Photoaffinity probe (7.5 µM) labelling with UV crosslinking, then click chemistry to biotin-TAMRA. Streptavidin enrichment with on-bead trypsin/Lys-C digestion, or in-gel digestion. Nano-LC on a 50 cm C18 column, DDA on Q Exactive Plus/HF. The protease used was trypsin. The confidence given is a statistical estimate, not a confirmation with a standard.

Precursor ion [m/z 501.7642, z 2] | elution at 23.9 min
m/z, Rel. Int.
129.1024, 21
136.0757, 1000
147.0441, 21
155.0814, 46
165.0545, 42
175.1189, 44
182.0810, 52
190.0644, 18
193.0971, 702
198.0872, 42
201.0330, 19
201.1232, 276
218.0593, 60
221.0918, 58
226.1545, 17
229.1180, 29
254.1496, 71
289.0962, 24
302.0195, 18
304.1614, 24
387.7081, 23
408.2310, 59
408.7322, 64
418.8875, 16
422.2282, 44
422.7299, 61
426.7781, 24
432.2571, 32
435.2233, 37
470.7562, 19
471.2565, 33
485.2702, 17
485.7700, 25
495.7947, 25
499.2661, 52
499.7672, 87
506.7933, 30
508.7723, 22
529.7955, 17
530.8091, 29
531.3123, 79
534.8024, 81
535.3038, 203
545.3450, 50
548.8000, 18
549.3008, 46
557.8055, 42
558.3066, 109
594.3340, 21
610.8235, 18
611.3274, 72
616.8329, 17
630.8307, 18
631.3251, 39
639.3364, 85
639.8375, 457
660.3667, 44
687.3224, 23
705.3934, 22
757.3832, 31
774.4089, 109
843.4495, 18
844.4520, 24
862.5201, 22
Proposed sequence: DINDLKER [fairly high]
Modifications: none
Chemical formula: C41H71N13O16
Theoretical neutral mass: 1001.5142 Da
Precursor mass error: -0.3 ppm
Protein: 3-hydroxyacyl-CoA dehydrogenase (GCM10007049_11080, A0A918PRJ7)
Location: 344-351
Precursor neutral mass: 1001.514 Da
Order not fixed by the main ion series: D1-I2
Identified fragments: 175.1189 y1; 201.1232 a2; 229.1180 b2; 304.1614 y2; 387.7081 y6^2; 432.2571 y3; 545.3450 y4; 660.3667 y5; 757.3832 y6-NH3; 774.4089 y6